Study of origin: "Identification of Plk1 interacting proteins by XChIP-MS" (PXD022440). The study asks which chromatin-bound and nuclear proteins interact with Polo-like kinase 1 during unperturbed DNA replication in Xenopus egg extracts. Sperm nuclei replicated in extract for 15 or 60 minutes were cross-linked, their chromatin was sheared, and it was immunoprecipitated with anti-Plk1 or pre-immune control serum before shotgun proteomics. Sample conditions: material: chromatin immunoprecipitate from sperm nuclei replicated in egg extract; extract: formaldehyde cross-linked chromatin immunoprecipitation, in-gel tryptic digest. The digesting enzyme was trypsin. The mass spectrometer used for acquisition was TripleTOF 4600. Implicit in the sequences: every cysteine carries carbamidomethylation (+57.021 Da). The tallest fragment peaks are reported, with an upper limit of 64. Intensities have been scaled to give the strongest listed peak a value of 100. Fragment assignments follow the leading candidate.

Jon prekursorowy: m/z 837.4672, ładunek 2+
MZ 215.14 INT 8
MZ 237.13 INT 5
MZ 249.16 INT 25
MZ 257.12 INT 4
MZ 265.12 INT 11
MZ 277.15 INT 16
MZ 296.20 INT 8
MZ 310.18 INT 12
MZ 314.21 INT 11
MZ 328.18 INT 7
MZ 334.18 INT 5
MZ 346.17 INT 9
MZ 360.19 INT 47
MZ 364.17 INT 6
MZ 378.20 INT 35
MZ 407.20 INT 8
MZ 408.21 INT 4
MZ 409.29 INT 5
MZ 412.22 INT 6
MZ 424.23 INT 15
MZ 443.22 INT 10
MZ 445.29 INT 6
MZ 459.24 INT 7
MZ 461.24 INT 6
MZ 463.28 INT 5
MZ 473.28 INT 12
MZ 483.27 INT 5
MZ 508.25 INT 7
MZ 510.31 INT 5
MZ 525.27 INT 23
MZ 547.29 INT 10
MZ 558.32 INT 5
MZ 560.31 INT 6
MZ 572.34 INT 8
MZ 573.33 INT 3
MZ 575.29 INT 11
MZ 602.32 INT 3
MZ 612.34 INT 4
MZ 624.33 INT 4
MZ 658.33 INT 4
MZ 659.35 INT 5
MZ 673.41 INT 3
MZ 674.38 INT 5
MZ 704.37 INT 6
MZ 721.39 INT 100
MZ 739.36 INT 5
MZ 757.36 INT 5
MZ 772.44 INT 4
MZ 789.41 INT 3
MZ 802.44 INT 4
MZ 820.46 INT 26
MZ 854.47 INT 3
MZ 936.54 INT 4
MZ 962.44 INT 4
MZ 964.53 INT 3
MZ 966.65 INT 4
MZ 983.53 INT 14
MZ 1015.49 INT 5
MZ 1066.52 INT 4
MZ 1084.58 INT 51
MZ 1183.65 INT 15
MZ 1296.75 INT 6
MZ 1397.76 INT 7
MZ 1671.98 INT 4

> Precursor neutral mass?
1672.920 Da. Working: subtract the proton mass 1.00728 from the m/z, then multiply by 2.

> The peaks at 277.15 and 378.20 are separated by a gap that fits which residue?
A difference of 101.05 is observed; it matches threonine (T), residue mass 101.05.

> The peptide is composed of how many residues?
Its length is 14 residues.

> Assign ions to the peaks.
215.14  internal-TL
249.16  a2
277.15  b2
296.20  internal-VPV
314.21  internal-TLV
360.19  b3-H2O
378.20  b3
407.20  y3-NH3
424.23  y3
473.28  b4-H2O
508.25  y4-NH3
525.27  y4
572.34  b5-H2O
575.29  internal-PVTNY
624.33  y5
704.37  y6-NH3
721.39  y6
802.44  y7-H2O
820.46  y7
854.47  b7
983.53  y8
1084.58  y9
1183.65  y10
1296.75  y11
1397.76  y12

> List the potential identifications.
LYTLVTYVPVTNYK, 99%